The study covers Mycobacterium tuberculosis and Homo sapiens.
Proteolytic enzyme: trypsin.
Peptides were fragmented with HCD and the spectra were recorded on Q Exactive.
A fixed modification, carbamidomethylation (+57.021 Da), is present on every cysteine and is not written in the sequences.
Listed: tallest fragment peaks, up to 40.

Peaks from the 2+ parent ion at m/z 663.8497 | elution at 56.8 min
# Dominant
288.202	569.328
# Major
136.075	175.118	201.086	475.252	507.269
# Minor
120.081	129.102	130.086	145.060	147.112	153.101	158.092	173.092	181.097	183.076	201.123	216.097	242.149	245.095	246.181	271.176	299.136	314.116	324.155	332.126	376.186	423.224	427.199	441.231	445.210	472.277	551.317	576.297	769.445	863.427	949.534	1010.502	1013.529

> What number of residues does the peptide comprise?
Peptide length = 12 residues.

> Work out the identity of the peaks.
129.10 is y1-H2O | 130.09 is y1-NH3 | 147.11 is y1 | 173.09 is a2 | 183.08 is b2-H2O | 201.09 is b2 | 246.18 is y2 | 314.12 is internal PM[Oxidation]S-H2O | 324.16 is internal PPE | 332.13 is internal PM[Oxidation]S | 423.22 is internal PPEV | 445.21 is internal IPM[Oxidation]S | 472.28 is y4 | 507.27 is y9++ | 551.32 is y5-H2O | 569.33 is y5 | 769.45 is y7 | 949.53 is y9-CH4SO | 1013.53 is y9

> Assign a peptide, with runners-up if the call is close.
  EAIPM[Oxidation]SIPPEVK (confidence 99%)